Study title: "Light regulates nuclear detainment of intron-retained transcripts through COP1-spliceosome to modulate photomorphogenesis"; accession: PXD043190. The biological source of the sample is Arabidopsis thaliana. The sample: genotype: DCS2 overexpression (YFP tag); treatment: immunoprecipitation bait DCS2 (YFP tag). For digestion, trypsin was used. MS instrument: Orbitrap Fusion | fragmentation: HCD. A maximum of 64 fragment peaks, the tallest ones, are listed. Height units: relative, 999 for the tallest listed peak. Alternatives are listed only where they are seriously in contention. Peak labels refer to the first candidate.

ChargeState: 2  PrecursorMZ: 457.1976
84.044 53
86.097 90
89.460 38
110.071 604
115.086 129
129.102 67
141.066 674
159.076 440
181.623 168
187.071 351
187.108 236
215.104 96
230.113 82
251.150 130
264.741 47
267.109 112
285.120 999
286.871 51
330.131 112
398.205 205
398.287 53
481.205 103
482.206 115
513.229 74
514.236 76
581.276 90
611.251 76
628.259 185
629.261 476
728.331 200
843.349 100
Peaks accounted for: {"Imm-E-18": 84.044, "Imm-L/I": 86.097, "Imm-H": 110.071, "a_2": 159.076, "b_2": 187.071, "int DV-28": 187.108, "int DV": 215.104, "int IH": 251.150, "y_2-18": 267.109, "y_2": 285.120, "int DVD": 330.131, "y_3": 398.205, "int DDIH": 481.205, "y_4": 513.229, "y_5": 628.259}
Proposed sequence: ADVDDIHE
Probability correct: 99%
Could also be: none close
Formula: C37H56N10O17; Precursor mass error: -2.0 ppm; Matched intensity: 61%; Backbone bonds with an ion: 5 of 7; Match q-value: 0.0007